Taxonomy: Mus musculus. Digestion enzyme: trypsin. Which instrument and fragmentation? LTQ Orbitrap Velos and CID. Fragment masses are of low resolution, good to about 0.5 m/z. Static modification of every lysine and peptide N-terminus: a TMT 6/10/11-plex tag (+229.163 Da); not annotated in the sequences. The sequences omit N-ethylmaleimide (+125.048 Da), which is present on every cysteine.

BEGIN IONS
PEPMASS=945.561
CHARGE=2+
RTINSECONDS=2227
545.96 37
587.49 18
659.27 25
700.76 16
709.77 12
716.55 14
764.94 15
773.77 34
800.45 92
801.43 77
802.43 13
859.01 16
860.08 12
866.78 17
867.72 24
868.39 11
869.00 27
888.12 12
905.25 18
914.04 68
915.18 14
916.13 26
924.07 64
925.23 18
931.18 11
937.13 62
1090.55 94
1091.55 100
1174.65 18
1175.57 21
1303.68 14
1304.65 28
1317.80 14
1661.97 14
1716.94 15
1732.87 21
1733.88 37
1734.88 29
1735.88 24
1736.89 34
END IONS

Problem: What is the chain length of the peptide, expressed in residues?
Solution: Number of residues: 13.

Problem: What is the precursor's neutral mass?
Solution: In daltons, 1889.107, from (m/z − 1.00728) × 2.

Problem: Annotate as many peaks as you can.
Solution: 545.96 (b6++); 587.49 (b1); 716.55 (b2); 773.77 (b10++); 800.45 (y7); 1090.55 (b6); 1174.65 (y11); 1303.68 (y12)

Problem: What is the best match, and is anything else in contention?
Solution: KETSADILTQIGR, 99%

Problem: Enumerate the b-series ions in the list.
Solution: b1, b2, b6 and b10.

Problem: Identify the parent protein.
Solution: Voltage-gated monoatomic cation channel TMEM109 (Tmem109, Q3UBX0), residues 47 to 59.

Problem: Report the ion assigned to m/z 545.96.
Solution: The ion b6++ accounts for m/z 545.96: the first 6 residues (KETSAD), charge 2+.